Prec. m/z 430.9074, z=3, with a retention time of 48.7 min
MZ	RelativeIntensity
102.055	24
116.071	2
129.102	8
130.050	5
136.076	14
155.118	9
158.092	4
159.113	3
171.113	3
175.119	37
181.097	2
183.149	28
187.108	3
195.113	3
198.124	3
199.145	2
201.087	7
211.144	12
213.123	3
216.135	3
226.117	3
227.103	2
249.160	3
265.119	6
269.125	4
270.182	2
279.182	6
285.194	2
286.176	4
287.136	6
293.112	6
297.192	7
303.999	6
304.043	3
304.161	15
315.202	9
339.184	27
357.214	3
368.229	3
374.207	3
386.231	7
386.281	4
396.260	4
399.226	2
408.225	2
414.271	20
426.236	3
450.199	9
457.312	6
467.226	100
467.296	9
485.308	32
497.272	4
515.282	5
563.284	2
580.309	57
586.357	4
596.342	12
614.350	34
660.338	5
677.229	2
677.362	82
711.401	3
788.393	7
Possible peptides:
1. KSVVAEPLYER	99%
Elemental formula: C58H95N15O18
Theoretical neutral mass: 1289.6980 Da
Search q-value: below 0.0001
Protein match: Fumarate hydratase (HCBAA847_0869, A0AAI8MND8)
Position in protein: 108-118
Neutral mass: 1289.700 Da
Stretches of unproven order: K1-S2
Peak labels: 175.119 y1, 304.161 y2, 467.226 y3, 580.309 y4, 677.362 y5, 339.184 y5++, 216.135 b2, 315.202 b3, 414.271 b4, 485.308 b5, 614.350 b6, 711.401 b7, 158.092 y1-NH3, 287.136 y2-NH3, 450.199 y3-NH3, 563.284 y4-NH3, 660.338 y5-NH3, 788.393 y6-H2O, 198.124 b2-H2O, 297.192 b3-H2O, 396.260 b4-H2O, 467.296 b5-H2O, 596.342 b6-H2O, 457.312 a5, 586.357 a6, 159.113 SV-CO internal, 171.113 VA internal, 183.149 PL-CO internal, 187.108 SV internal, 199.145 VV internal, 201.087 AE internal, 211.144 PL internal, 227.103 EP internal, 265.119 YE-CO internal, 270.182 VVA internal, 286.176 SVV internal, 293.112 YE internal, 357.214 SVVA internal, 374.207 PLY internal, 399.226 VVAE internal, 102.055 E immonium, 136.076 Y immonium

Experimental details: Material from Helicobacter cinaedi CCUG 18818 = ATCC BAA-847 was analysed. The digest was prepared with trypsin. Tandem mass spectra were obtained on Q Exactive HF.